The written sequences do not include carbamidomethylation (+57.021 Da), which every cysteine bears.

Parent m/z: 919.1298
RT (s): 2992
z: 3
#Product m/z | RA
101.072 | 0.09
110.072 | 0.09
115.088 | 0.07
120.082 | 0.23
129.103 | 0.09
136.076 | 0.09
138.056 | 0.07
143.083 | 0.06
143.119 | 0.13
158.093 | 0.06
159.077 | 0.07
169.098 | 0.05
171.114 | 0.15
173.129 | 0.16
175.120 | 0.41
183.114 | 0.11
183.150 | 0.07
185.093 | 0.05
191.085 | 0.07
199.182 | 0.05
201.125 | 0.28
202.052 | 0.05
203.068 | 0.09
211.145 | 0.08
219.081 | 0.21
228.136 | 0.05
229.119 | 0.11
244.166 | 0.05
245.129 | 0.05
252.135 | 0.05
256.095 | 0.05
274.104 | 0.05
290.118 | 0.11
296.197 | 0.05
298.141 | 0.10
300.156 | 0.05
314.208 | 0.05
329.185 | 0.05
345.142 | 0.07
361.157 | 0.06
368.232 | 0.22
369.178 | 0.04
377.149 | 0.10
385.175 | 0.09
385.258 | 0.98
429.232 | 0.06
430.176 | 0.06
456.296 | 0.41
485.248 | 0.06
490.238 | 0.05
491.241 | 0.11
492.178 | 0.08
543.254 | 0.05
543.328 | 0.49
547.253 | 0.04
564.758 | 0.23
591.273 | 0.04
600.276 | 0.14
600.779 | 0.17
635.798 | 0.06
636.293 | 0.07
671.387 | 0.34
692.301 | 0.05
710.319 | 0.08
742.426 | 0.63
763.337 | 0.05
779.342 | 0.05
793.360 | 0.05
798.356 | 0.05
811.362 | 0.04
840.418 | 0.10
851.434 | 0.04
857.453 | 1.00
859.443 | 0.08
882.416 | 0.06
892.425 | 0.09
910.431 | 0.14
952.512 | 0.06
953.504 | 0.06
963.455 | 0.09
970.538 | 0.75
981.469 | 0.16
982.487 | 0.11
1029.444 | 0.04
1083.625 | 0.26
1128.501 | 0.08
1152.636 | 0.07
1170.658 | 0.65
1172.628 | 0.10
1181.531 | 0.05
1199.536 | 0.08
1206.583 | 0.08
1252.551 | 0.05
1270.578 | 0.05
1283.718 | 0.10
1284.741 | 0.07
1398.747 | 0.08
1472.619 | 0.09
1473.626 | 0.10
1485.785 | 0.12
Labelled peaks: {"y(1) +R": 175.120, "y(3) +PL": 385.258, "y(4) +A": 456.296, "y(5) +S": 543.328, "y(6) +Q": 671.387, "y(7) +A": 742.426, "y(8) +D": 857.453, "y(8)^2+": 429.232, "y(9) +L": 970.538, "y(10) +L": 1083.625, "y(11) +S": 1170.658, "y(12) +I": 1283.718, "y(13) +D": 1398.747, "y(14) +S": 1485.785, "b(2) +VA": 171.114, "b(3) +G": 228.136, "b(4) +T": 329.185, "b(5) +W[Dioxidation]": 547.253, "b(6) +Y": 710.319, "b(8) +SL": 910.431, "b(9) +A": 981.469, "b(10) +M[Oxidation]": 1128.501, "b(11) +A": 1199.536, "b(12) +A": 1270.578, "b(14) +SD": 1472.619, "y(1)-NH3": 158.093, "y(3)-NH3": 368.232, "y(8)-NH3": 840.418, "y(9)-H2O": 952.512, "y(9)-NH3": 953.504, "y(11)-H2O": 1152.636, "b(6)-H2O": 692.301, "b(7)-H2O": 779.342, "b(8)-H2O": 892.425, "b(9)-H2O": 963.455, "b(11)-H2O": 1181.531, "b(12)-CH4SO": 1206.583, "a(2)": 143.119, "int(AA-CO)": 115.088, "int(AA)": 143.083, "int(GT)": 159.077, "int(AP)": 169.098, "int(SL-CO)": 173.129, "int(SL-H2O)": 183.114, "int(PL-CO)": 183.150, "int(AM[Oxidation]-CO)": 191.085, "int(SL)": 201.125, "int(SD)": 203.068, "int(PL)": 211.145, "int(AM[Oxidation])": 219.081, "int(DI)": 229.119, "int(ASD-H2O)": 256.095, "int(ASD)": 274.104, "int(AM[Oxidation]A)": 290.118, "int(ISL-H2O)": 296.197, "int(LDA)": 300.156, "int(ISL)": 314.208, "int(AASD)": 345.142, "int(AM[Oxidation]AA)": 361.157, "int(GTW[Dioxidation])": 377.149, "immonium Q": 101.072, "immonium Y": 136.076, "b(14) isotope": 1473.626}
What it could be:
1. VAGTW[Dioxidation]YSLAM[Oxidation]AASDISLLDAQSAPLR - 0.90
Modified residues: dioxidation on W5 and oxidation on M10; Monoisotopic mass: 2754.3534 Da; Error: +5.1 ppm; Explained intensity: 79%; Cleavages seen: 22 of 25; From protein: Beta-lactoglobulin (LGB, P02754); Location: 31-56; Observed mass: 2754.368 Da; Order not shown by the fragments: V1-A2, S7-L8, P24-L25

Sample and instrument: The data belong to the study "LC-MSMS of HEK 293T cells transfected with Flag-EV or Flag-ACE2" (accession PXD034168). This one is from Homo sapiens. Anti-FLAG M2 immunoprecipitation from transfected HEK293T lysates, SDS-PAGE, whole-lane excision, in-gel trypsin digestion; Easy-nLC 1000 nanoLC coupled to Q Exactive, searched with Proteome Discoverer 1.4. Conditions of this sample: strain: HEK293T; material: cell lysate; genotype: Flag empty vector; treatment: bait: none (Flag empty vector control); extract: anti-FLAG M2 immunoprecipitation, whole gel lane. Proteolysis: trypsin. Setup: Q Exactive HF, HCD.